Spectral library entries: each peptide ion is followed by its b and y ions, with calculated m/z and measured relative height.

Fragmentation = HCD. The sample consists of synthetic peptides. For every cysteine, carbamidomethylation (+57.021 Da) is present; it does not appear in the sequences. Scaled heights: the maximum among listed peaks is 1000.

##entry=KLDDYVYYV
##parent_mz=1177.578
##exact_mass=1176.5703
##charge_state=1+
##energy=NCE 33
MZ         norm. int. Ion
357.2133   1000       b3
472.2402   796        b4
635.3035   850        b5
734.3719   908        b6
897.4352   778        b7
1060.4985  335        b8

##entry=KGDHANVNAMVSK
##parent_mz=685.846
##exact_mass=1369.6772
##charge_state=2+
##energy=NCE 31
MZ         norm. int. Ion
147.1128   327        y1
186.1237   21         b2
234.1448   1000       y2
301.1506   281        b3
333.2133   331        y3
418.7041   140        b8^2+
438.2096   198        b4
454.2227   958        b9^2+
464.2537   113        y4
509.2467   146        b5
519.7429   382        b10^2+
535.2908   73         y5
535.7742   211        y10^2+
569.2771   189        b11^2+
593.2877   100        y11^2+
612.7932   158        b12^2+
621.7984   272        y12^2+
623.2896   79         b6
649.3338   166        y6
722.3580   185        b7
748.4022   70         y7
836.4009   125        b8
862.4451   220        y8
907.4380   433        b9
933.4822   251        y9
1038.4785  646        b10
1070.5411  173        y10
1137.5470  615        b11
1185.5681  25         y11
1224.5790  157        b12
1242.5896  105        y12

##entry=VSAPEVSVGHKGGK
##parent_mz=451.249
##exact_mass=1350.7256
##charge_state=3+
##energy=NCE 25
MZ         norm. int. Ion
131.0815   9          y3^2+
147.1128   6          y1
187.1077   120        b2
204.1343   5          y2
258.1448   8          b3
261.1557   29         y3
292.1692   4          y6^2+
341.7034   7          y7^2+
385.2194   9          y8^2+
434.7536   35         y9^2+
484.2402   21         b5
499.2749   46         y10^2+
526.3096   12         y5
547.8013   1000       y11^2+
583.3198   586        y12^2+
583.3311   586        y6
626.8359   665        y13^2+
670.3406   2          b7
682.3995   27         y7
769.4315   96         y8
868.4999   58         y9
997.5425   19         y10
1094.5953  13         y11

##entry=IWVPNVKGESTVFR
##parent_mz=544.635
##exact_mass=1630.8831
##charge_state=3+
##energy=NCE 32
MZ         norm. int. Ion
175.1190   42         y1
300.1707   493        b2
322.1874   19         y2
399.2391   24         b3
421.2558   12         y3
462.2509   45         y8^2+
496.2918   7          b4
511.7851   33         y9^2+
512.2847   18         b9^2+
522.3035   13         y4
568.8066   83         y10^2+
609.3355   91         y5
610.3348   18         b5
617.3329   1000       y11^2+
666.8671   356        y12^2+
709.4032   9          b6
738.3781   23         y6
759.9068   46         y13^2+
795.3995   252        y7
923.4945   146        y8
1022.5629  47         y9
1023.5622  27         b9
1136.6058  32         y10
1233.6586  44         y11

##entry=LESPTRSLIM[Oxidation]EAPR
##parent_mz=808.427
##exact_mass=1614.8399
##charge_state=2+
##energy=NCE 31
MZ         norm. int. Ion
175.1190   215        y1
243.1339   157        b2
272.1717   180        y2
330.1660   52         b3
343.2088   535        y3
472.2514   58         y4
619.2868   44         y5
637.3265   36         b11^2+
643.8479   47         y11^2+
684.3675   63         b6
687.3639   1000       y12^2+
845.4550   27         y7
884.4836   36         b8
932.4870   70         y8
997.5677   62         b9
1273.6456  136        b11
1344.6827  112        b12

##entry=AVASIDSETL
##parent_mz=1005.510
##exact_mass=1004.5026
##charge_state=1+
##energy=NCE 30
MZ         norm. int. Ion
132.1019   51         y1
171.1128   831        b2
233.1496   257        y2
242.1499   622        b3
329.1819   1000       b4
442.2660   167        b5
449.2242   47         y4
557.2930   274        b6
564.2512   45         y5
644.3250   120        b7
677.3352   54         y6
773.3676   79         b8
835.4044   46         y8
874.4153   110        b9

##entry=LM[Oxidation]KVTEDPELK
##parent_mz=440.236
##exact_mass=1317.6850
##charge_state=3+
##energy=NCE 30
MZ         norm. int. Ion
147.1128   633        y1
243.6497   148        y4^2+
260.1969   1000       y2
261.1267   117        b2
301.1632   291        y5^2+
389.2395   63         y3
416.2083   56         y7^2+
417.2073   133        b7^2+
486.2922   878        y4
488.2901   95         b4
529.7900   127        y9^2+
586.7970   41         b10^2+
601.3192   770        y5
603.3077   361        y10^2+
730.3618   139        y6
831.4094   144        y7
833.4073   54         b7
930.4601   135        b8
930.4778   135        y8

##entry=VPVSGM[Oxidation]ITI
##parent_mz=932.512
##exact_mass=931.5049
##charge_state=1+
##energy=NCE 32
MZ         norm. int. Ion
197.1284   423        b2
296.1969   156        b3
346.2336   64         y3
383.2289   233        b4
440.2504   222        b5
493.2690   37         y4
550.2905   16         y5
587.2858   1000       b6
637.3225   77         y6
700.3698   518        b7
736.3909   14         y7
801.4175   157        b8
833.4437   328        y8

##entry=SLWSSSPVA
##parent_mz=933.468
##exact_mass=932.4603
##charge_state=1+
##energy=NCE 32
MZ         norm. int. Ion
189.1234   93         y2
201.1234   200        b2
286.1761   1000       y3
373.2082   276        y4
387.2027   333        b3
474.2347   301        b4
547.2722   18         y6
561.2667   33         b5
648.2988   70         b6
733.3515   38         y7

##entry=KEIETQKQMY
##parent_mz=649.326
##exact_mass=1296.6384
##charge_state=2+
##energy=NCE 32
MZ         norm. int. Ion
182.0812   548        y1
258.1448   331        b2
313.1216   678        y2
371.2289   456        b3
429.2400   78         b7^2+
441.1802   127        y3
493.2693   633        b8^2+
500.2715   305        b4
558.7896   551        b9^2+
569.2752   465        y4
601.3192   237        b5
697.3338   91         y5
729.3777   662        b6
798.3815   292        y6
857.4727   1000       b7
927.4241   230        y7
985.5313   346        b8
1040.5081  300        y8
1116.5718  28         b9
1169.5507  135        y9

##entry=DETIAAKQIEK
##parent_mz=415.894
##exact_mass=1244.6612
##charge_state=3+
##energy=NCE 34
MZ         norm. int. Ion
147.1128   1000       y1
245.0768   429        b2
259.1526   24         y4^2+
276.1554   139        y2
323.2001   122        y5^2+
346.1245   66         b3
358.7187   229        y6^2+
389.2395   147        y3
394.2372   830        y7^2+
450.7793   242        y8^2+
501.3031   226        y9^2+
517.2980   183        y4
565.8244   32         y10^2+
645.3930   161        y5
716.4301   180        y6
787.4672   493        y7
900.5513   15         y8

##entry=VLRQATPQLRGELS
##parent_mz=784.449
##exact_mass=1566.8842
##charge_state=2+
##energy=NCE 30
MZ         norm. int. Ion
213.1598   126        b2
219.1339   86         y2
369.2609   476        b3
497.3195   103        b4
561.2991   87         y5
568.3566   117        b5
582.3540   702        b10^2+
669.4042   454        b6
675.3860   1000       b12^2+
678.3731   82         y12^2+
731.9281   733        b13^2+
734.9152   75         y13^2+
894.5156   164        b8
899.4945   598        y8
1000.5422  168        y9
1007.5997  130        b9
1071.5793  236        y10
1199.6378  435        y11

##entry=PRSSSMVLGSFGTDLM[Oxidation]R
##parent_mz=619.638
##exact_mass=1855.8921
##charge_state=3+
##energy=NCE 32
MZ         norm. int. Ion
175.1190   268        y1
322.1544   54         y2
323.6525   62         b6^2+
373.1867   121        b7^2+
428.2051   70         y7^2+
429.7287   72         b8^2+
435.2384   113        y3
458.2395   80         b9^2+
471.7211   29         y8^2+
515.2573   63         b5
550.2654   151        y4
556.7739   32         y10^2+
646.2977   680        b6
651.3130   204        y5
708.3345   789        y6
745.3661   1000       b7
802.3763   74         y15^2+
855.4029   251        y7
858.4502   242        b8
915.4717   132        b9
942.4349   118        y8
999.4564   358        y9
1002.5037  106        b10

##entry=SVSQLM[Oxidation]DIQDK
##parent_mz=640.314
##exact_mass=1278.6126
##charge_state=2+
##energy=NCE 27
MZ         norm. int. Ion
147.1128   68         y1
187.1077   546        b2
262.1397   217        y2
274.1397   93         b3
383.1760   7          y6^2+
390.1983   222        y3
402.1983   77         b4
439.7180   69         y7^2+
503.2824   128        y4
503.7473   83         y8^2+
515.2824   117        b5
547.2634   887        y9^2+
596.7975   41         y10^2+
618.3093   268        y5
662.3178   21         b6
765.3447   535        y6
777.3447   28         b7
878.4288   808        y7
890.4288   34         b8
1006.4874  147        y8
1018.4874  20         b9
1093.5194  1000       y9
1133.5143  8          b10